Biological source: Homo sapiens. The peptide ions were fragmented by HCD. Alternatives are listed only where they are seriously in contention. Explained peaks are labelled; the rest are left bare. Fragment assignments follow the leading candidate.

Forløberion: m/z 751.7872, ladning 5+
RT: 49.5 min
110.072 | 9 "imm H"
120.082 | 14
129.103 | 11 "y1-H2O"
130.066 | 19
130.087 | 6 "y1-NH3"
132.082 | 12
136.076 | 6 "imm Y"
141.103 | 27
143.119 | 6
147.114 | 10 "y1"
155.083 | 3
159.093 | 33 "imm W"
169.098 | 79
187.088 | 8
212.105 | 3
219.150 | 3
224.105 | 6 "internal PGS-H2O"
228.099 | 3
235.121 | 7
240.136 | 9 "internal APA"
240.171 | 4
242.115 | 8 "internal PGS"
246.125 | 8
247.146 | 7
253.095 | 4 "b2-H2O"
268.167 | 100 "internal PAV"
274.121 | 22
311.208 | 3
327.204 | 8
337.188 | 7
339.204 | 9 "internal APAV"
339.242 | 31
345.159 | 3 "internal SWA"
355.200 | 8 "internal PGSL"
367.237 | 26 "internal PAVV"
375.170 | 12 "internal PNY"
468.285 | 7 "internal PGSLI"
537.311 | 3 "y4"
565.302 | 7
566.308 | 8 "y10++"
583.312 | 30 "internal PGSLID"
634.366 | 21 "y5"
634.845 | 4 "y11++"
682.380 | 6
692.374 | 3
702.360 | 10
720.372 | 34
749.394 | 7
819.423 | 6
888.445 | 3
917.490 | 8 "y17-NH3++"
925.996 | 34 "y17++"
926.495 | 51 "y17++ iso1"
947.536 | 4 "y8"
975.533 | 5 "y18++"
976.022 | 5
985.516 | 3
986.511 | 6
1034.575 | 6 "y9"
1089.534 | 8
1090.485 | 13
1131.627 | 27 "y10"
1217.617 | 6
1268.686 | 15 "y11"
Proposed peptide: (ac)-NNAHTIGC(cam)NAVSWAPAVVPGSLIDHPSGQKPNYIK (0.90)
Molecular formula: C166H256N48O50S | Precursor mass error: +8.3 ppm | Species: Homo sapiens | Order not shown by the fragments: N1-V17, P19-D24, G28-K30, N32-I34